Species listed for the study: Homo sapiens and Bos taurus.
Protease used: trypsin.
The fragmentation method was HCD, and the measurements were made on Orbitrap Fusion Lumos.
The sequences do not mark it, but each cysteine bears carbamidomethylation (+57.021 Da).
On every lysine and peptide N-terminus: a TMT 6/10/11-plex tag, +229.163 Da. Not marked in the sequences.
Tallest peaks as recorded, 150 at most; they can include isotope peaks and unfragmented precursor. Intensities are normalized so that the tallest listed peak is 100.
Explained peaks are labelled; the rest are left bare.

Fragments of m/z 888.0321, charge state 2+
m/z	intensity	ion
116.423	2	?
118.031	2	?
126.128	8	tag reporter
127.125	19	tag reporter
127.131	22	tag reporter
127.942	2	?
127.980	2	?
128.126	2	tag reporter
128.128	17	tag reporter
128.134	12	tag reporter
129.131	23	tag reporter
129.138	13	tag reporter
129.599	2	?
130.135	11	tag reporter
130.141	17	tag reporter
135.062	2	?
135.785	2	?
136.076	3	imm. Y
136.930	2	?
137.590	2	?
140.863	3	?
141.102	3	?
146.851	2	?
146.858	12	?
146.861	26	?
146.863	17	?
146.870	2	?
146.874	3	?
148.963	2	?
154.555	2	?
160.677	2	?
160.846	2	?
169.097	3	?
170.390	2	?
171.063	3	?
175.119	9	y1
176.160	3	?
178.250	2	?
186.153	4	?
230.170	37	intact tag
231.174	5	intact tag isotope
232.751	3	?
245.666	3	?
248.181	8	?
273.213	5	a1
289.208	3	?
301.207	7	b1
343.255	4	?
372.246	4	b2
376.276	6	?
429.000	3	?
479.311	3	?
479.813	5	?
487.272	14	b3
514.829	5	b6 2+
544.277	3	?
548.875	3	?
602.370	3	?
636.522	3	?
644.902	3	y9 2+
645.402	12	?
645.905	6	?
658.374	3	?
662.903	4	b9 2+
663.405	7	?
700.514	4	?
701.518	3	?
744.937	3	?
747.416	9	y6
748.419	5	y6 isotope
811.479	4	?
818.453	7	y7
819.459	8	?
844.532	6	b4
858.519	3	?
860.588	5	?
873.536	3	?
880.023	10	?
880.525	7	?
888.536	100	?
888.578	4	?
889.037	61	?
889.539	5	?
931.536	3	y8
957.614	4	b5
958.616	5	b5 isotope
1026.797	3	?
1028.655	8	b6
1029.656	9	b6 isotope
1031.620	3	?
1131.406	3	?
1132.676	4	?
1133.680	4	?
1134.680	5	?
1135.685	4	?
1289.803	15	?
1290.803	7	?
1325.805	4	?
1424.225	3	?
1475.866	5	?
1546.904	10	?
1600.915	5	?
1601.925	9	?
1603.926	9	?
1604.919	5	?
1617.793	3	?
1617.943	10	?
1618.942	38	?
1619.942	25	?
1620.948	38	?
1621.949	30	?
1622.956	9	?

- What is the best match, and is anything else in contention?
  AADKLAPAQYIR (prob. 0.99)

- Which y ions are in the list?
  y1, y6, y7, y8 and y9.

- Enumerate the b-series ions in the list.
  b1, b2, b3, b4, b5, b6 and b9.

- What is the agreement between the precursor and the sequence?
  Since the calculated m/z is 888.0326, the error works out to -0.6 ppm.